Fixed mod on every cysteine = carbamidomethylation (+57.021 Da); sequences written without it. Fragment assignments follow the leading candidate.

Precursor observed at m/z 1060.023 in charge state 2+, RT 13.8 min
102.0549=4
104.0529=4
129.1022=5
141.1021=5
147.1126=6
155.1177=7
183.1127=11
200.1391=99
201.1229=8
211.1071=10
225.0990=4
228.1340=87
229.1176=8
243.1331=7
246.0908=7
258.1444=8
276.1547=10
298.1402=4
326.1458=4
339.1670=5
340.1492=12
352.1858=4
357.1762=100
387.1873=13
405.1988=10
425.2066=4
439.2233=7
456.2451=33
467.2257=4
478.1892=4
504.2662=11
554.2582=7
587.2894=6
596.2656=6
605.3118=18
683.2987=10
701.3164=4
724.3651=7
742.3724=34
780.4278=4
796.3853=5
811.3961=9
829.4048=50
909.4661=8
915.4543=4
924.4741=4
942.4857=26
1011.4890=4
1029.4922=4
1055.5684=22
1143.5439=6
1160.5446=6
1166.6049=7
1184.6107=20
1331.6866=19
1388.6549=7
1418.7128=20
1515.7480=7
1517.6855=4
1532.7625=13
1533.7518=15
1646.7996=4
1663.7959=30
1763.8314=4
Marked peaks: {"Imm-E": 102.0549, "Imm-M": 104.0529, "y1-H2O": 129.1022, "y1": 147.1126, "internal LS-H2O": 183.1127, "a2": 200.1391, "internal LS": 201.1229, "b2-NH3": 211.1071, "internal SH": 225.0990, "b2": 228.1340, "internal EV": 229.1176, "internal IE": 243.1331, "internal MN": 246.0908, "y2-H2O": 258.1444, "y2": 276.1547, "internal SHT": 326.1458, "b3-H2O": 339.1670, "b3-NH3": 340.1492, "b3": 357.1762, "y3-H2O": 387.1873, "y3": 405.1988, "b4": 456.2451, "internal HTVE": 467.2257, "internal NSFE": 478.1892, "y4": 504.2662, "b5": 587.2894, "y5": 605.3118, "y6-H2O": 724.3651, "y6": 742.3724, "y7-H2O": 811.3961, "y7": 829.4048, "y8-H2O": 924.4741, "y8": 942.4857, "y9": 1055.5684, "y10-H2O": 1166.6049, "y10": 1184.6107, "y11": 1331.6866, "y12": 1418.7128, "y13": 1532.7625, "y14": 1663.7959}
Interpretation: NIEVMNSFELLSHTVEEK
Confidence: 99%
Lower-ranked matches: none in contention
Modified residues: none; Monoisotopic mass: 2118.0303 Da; Matched intensity: 84%; Bonds covered: 16 of 17; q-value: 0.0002; Order taken from the database: N1-I2

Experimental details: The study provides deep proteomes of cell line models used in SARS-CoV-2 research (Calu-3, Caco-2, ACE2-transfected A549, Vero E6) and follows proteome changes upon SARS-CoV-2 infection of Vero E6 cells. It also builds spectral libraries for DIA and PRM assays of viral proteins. Sample conditions: material: cells. Digested with trypsin. Instrument used: Orbitrap Fusion Lumos.